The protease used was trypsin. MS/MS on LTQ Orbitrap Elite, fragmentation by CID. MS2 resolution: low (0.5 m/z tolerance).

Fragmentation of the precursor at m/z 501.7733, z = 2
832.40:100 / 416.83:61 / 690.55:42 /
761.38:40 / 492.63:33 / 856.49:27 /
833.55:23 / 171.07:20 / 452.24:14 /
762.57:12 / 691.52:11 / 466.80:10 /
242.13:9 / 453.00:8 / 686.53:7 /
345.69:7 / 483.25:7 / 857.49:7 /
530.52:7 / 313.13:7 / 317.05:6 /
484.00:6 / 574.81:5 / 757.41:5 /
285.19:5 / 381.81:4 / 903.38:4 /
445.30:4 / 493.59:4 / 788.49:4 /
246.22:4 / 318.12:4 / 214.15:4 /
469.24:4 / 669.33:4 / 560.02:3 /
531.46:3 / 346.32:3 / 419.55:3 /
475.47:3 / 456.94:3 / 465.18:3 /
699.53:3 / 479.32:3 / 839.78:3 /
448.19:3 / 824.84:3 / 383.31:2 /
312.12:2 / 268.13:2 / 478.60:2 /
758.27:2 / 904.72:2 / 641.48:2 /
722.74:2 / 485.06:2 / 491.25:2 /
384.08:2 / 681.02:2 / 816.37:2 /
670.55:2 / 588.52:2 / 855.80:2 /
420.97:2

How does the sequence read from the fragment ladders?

From precursor m/z 501.7733 and charge 2+, the neutral mass comes to 1001.532 Da.

y series, C-terminal residue first, counted from water plus a proton (19.018):
y2 246.22: +227.20 = a gap that could be A + R, or K/Q + V, or L/I + N
y? 690.55: +444.33 = an unread stretch
y? 761.38: +70.83 = A
y? 832.40: +71.02 = A
y? 903.38: +70.98 = A
Gap from the last y ion to MH+: 99.16 = V

b ions: N-terminus first, starting mass one proton (1.007):
b2 171.07: +170.06 = a gap that could be A + V, or G + L/I
b3 242.13: +71.06 = A
b4 313.13: +71.00 = A
b? 757.41: +444.28 = an unread stretch
b? 856.49: +99.08 = V
How far from the last b ion to MH+ minus water? 128.04 = K/Q

Sequence with mass gaps: VAAA[gap 444.28]V(K/Q).

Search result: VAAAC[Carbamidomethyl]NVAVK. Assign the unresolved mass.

- C[Carbamidomethyl]NVA: calculated 444.179, observed 444.28
Total: 1001.533 Da calculated, 1001.532 Da from the precursor.

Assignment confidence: confident, 99%
Peak identities: 171.07: b2; 214.15: a3; 242.13: b3; 246.22: y2; 285.19: a4; 313.13: b4; 416.83: y8^2+; 452.24: y9^2+; 492.63: p-H2O^2+; 669.33: b7-NH3; 690.55: y6; 691.52: y6 13C; 757.41: b8; 758.27: b8 13C; 761.38: y7; 762.57: y7 13C; 832.40: y8; 833.55: y8 13C; 856.49: b9; 857.49: b9 13C; 903.38: y9